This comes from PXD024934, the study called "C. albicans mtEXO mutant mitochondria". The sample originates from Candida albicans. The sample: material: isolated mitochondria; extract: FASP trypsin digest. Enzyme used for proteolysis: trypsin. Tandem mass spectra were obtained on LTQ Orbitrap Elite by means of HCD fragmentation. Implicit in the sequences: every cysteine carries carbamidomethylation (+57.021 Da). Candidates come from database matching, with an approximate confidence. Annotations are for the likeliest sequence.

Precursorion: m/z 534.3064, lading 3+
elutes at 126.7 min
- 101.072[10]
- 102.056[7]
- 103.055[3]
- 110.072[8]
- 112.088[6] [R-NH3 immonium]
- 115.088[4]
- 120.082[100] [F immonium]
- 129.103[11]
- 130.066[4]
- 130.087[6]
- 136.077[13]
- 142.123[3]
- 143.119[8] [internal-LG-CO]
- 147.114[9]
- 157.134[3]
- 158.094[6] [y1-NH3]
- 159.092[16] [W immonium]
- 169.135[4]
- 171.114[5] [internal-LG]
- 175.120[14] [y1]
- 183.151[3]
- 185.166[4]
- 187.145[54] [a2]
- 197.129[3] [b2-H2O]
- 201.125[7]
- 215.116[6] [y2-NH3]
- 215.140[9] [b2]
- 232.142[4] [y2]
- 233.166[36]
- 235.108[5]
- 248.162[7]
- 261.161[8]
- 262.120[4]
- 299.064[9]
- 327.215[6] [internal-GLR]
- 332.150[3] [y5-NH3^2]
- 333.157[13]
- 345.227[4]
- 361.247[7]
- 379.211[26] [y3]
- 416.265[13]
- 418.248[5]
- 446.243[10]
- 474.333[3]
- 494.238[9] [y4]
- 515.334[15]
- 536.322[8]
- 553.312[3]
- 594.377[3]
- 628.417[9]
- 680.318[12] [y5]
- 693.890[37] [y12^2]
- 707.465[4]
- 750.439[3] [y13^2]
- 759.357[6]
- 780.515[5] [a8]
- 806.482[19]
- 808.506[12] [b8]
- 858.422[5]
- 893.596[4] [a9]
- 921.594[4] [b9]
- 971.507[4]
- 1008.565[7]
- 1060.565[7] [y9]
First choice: TLGLRPVAIWDFGR (near certain)
Elemental formula: C75H117N21O18 | Monoisotopic mass: 1599.8885 Da | Bond coverage: 9 of 13 | Source protein: glutamate--tRNA ligase (GUS1, A0A1D8PQL8) | Position in protein: 431-444 | Protein's organism: Candida albicans
Likely interfering peptide: KSDLEADVLLVAIGR (3+, m/z 533.65): 345.227 y3, 416.265 y4, 515.334 y5, 628.417 y6, 759.357 b7, 858.422 b8, 971.507 b9